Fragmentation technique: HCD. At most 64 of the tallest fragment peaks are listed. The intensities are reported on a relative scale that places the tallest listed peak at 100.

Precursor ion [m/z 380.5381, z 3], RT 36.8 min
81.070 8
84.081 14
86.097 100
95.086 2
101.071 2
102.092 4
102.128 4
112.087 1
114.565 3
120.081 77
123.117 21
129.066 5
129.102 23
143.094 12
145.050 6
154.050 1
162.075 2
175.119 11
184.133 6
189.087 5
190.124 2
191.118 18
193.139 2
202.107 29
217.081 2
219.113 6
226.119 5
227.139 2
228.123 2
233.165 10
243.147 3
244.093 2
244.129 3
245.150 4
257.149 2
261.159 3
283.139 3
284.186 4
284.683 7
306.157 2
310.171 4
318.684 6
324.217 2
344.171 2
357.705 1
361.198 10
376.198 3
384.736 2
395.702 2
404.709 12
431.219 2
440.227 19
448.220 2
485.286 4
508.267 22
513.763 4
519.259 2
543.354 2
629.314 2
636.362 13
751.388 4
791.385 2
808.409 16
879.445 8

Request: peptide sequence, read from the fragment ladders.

The precursor is at m/z 380.5381, its charge is 3+, and its neutral mass is 1138.592 Da.

From the C-terminus, the y series, with water plus one proton (19.018) as its origin:
y1 175.119: +156.101 = R
y2 361.198: +186.079 = W
y3 508.267: +147.069 = F
y4 636.362: +128.095 = K
y5 751.388: +115.026 = D
y6 808.409: +57.021 = G
y7 879.445: +71.036 = A
Delta (MH+ - last y): 260.15 = a gap that could be F + L/I

Result: {260.15}AGDKFWR, incomplete where a mass is shown.

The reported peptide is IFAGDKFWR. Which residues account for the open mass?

Gap 260.15 -> IF (260.152)
The whole peptide comes to 1138.592 Da, against 1138.592 measured.

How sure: confident
Fragment ions:
* 175.119 = y1+
* 361.198 = y2+
* 508.267 = y3+
* 636.362 = y4+
* 318.684 = y4++
* 751.388 = y5+
* 376.198 = y5++
* 808.409 = y6+
* 404.709 = y6++
* 879.445 = y7+
* 440.227 = y7++
* 513.763 = y8++
* 261.159 = b2+
* 344.171 = y2-NH3+
* 310.171 = y4-NH3++
* 791.385 = y6-NH3+
* 395.702 = y6-H2O++
* 431.219 = y7-H2O++
* 243.147 = b2-H2O+
* 233.165 = a2+
* 101.071 = AG-CO internal
* 129.066 = AG internal
* 191.118 = FA-CO internal
* 219.113 = FA internal
* 244.093 = AGD internal
* 244.129 = DK internal
* 448.220 = GDKF internal
* 84.081 = imm K-NH3
* 86.097 = imm L/I
* 112.087 = imm R-NH3
* 120.081 = imm F